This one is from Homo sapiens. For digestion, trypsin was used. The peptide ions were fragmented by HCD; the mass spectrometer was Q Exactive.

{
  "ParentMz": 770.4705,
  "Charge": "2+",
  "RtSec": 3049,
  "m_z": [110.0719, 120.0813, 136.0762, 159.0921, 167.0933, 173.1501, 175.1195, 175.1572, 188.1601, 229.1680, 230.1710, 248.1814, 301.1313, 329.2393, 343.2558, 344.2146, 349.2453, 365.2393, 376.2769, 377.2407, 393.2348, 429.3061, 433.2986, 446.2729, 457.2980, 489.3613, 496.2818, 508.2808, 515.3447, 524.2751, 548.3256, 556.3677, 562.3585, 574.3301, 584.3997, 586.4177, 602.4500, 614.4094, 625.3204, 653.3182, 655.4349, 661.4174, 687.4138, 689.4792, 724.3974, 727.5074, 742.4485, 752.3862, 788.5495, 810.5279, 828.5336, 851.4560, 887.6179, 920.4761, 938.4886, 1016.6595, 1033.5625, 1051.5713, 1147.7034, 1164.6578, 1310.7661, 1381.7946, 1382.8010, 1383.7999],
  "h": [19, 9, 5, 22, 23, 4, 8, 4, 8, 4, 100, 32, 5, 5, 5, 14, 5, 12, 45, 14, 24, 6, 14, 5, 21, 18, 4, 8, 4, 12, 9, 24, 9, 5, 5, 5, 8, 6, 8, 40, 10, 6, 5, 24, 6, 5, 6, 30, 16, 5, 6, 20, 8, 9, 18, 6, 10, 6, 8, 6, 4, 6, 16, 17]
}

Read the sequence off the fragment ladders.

Precursor: m/z 770.4705; charge: 2+; neutral mass: 1538.926 Da.

y ions, from the C-terminus, starting at water plus a proton (19.018):
y1 376.2769: +357.2591 = K(+229.16)
y2 489.3613: +113.0844 = L/I
y3 602.4500: +113.0887 = L/I
y4 689.4792: +87.0292 = S
y5 788.5495: +99.0703 = V
y6 887.6179: +99.0684 = V
y7 1016.6595: +129.0416 = E
y8 1147.7034: +131.0439 = M
Mass difference, last y ion to MH+: 392.23 = Y with the terminal +229.16

b ions, from the N-terminus, starting at a proton (1.007):
b1 393.2348: +392.2275 = Y with the terminal +229.16
b2 524.2751: +131.0403 = M
b3 653.3182: +129.0431 = E
b4 752.3862: +99.0680 = V
b5 851.4560: +99.0698 = V
b6 938.4886: +87.0326 = S
b7 1051.5713: +113.0827 = L/I
b8 1164.6578: +113.0865 = L/I
Subtracting water and the last b ion from MH+: 357.27 = K(+229.16)

The peptide that matches is (tmt)-YMEVVSLLK(tmt), with a calculated mass of 1538.915 Da. Telling L from I takes more than these masses.

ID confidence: 99%
Assignments: 136.0762 -> imm Y, 230.1710 -> tag ion, 365.2393 -> a1, 376.2769 -> y1, 393.2348 -> b1, 489.3613 -> y2, 496.2818 -> a2, 524.2751 -> b2, 602.4500 -> y3, 625.3204 -> a3, 653.3182 -> b3, 689.4792 -> y4, 724.3974 -> a4, 752.3862 -> b4, 788.5495 -> y5, 851.4560 -> b5, 887.6179 -> y6, 920.4761 -> b6-H2O, 938.4886 -> b6, 1016.6595 -> y7, 1033.5625 -> b7-H2O, 1051.5713 -> b7, 1147.7034 -> y8, 1164.6578 -> b8